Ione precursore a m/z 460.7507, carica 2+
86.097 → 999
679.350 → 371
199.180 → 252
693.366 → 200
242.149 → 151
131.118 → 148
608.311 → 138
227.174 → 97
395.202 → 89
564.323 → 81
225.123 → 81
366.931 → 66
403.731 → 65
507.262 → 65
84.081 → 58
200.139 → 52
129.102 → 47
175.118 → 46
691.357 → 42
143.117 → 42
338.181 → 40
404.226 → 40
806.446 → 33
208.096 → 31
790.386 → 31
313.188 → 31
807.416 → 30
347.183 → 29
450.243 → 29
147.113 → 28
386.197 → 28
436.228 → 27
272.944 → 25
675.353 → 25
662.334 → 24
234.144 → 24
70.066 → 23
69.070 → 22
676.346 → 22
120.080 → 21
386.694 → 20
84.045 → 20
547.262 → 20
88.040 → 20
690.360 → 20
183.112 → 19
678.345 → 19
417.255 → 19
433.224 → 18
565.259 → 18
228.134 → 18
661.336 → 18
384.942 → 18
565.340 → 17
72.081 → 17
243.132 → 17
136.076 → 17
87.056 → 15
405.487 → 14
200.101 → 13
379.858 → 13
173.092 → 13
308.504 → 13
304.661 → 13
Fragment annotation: 175.12 y1 +R; 450.24 y4 +GFA; 507.26 y5 +G; 608.31 y6 +T; 304.66 y6++; 679.35 y7 +A; 807.42 y8 +Q; 242.15 b2 +IQ; 313.19 b3 +A; 675.35 b7; 433.22 y4-NH3; 661.34 y7-H2O; 662.33 y7-NH3; 790.39 y8-NH3; 395.20 y8-H2O++; 225.12 b2-NH3; 173.09 internal AT; 200.10 internal QA; 84.05 imm(Q-NH3); 86.10 imm(L/I); 120.08 imm(F)
Peptide call: IQATGGFAR
Certainty: 0.99
Modifications: none | Elemental formula: C40H65N13O12 | Intensity explained: 55% | Bonds covered: 7 of 8 | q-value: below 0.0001 | Protein: Gluconate kinase (BATR1942_18015, A0ABN3ZFA5) | Residues: 407-415 | Observed mass: 919.487 Da | Order not fixed by the main ion series: G6-F7
Another precursor seems to contribute: LLEFNRK, 2+, precursor 460.27. Ions: 147.11 y1; 227.17 b2; 417.26 y3; 564.32 y4; 693.37 y5; 806.45 y6

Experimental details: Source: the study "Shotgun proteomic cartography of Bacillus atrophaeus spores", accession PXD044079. Sampled organism(s): Bacillus atrophaeus ATCC 9372. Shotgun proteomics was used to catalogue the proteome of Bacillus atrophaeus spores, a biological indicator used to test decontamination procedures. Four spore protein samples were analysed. Sample conditions: strain: ATCC 9372; material: spores; extract: SDS-PAGE single band, trypsin digest. Digestion: trypsin. The experiment used Q Exactive HF as its mass spectrometer.